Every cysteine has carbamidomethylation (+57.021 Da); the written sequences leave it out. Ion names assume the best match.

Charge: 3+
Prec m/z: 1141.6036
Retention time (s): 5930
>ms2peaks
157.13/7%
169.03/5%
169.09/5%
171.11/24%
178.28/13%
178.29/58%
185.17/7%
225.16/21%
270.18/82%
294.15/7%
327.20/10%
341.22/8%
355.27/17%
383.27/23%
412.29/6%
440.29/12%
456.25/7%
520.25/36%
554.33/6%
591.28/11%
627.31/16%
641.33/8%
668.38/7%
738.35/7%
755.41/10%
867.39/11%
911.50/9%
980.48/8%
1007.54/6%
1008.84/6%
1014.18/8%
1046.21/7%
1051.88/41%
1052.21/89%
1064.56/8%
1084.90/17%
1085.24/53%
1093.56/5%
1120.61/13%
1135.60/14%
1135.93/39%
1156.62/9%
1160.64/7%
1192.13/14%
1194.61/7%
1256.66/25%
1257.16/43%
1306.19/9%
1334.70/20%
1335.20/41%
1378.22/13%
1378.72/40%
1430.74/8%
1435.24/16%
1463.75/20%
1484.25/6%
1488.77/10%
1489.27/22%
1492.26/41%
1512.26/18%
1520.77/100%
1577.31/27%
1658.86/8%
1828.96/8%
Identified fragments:
ion	m/z
y2 +M[Oxidation]K	294.15
y4 +PE	520.25
y5 +A	591.28
y6 +F	738.35
y7 +E	867.39
y8 +L	980.48
y9 +L	1093.56
y10 +T	1194.61
y12 +HV	1430.74
y14 +VE	1658.86
y16 +GI	1828.96
y19++ +DLA	1064.56
y21++ +AI	1156.62
y22++ +A	1192.13
y23++ +E	1256.66
y24++ +V	1306.19
y25++ +G	1334.70
y26++ +S	1378.22
y27++ +N	1435.24
y28++ +G	1463.75
y29++ +G	1492.26
y30++ +G	1520.77
y31++ +I	1577.31
y31+++	1051.88
y32+++ +V	1084.90
b2 +VA	171.11
b3 +V	270.18
b4 +I	383.27
b5 +G	440.29
b7 +GG	554.33
b8 +N	668.38
b9 +S	755.41
b11 +GV	911.50
y4-CH4SO	456.25
y30-CH4SO++	1488.77
y30-NH3++	1512.26
a4	355.27
a5	412.29
precursor-H2O+++	1135.60
precursor-NH3+++	1135.93
int. VIGG	327.20
int. AVIG	341.22
y31+++ 13C	1052.21
y32+++ 13C	1085.24
y23++ 13C	1257.16
y25++ 13C	1335.20
y26++ 13C	1378.72
y30-CH4SO++ 13C	1489.27
First choice: VAVIGGGNSGVEAAIDLAGIVEHVTLLEFAPEM[Oxidation]K - 99%
Elemental formula: C152H248N38O49S
Monoisotopic mass: 3421.7803 Da
Share of listed intensity explained: 85%
Bonds covered: 24 of 33
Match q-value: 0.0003
From protein: Alkyl hydroperoxide reductase subunit F (ahpF, P35340)
Organism: Escherichia coli
Residues the ladder does not order: V1-A2, A14-I15, D16-A18, G19-I20, V21-E22, H23-V24, P31-E32, M33-K34

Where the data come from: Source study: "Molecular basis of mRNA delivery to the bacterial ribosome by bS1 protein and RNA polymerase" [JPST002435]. The sample was sourced from Escherichia coli. Experimental condition: fraction: peptide SEC fraction 5. Protein cleavage by trypsin. Instrument and fragmentation method: Orbitrap Fusion Lumos, HCD.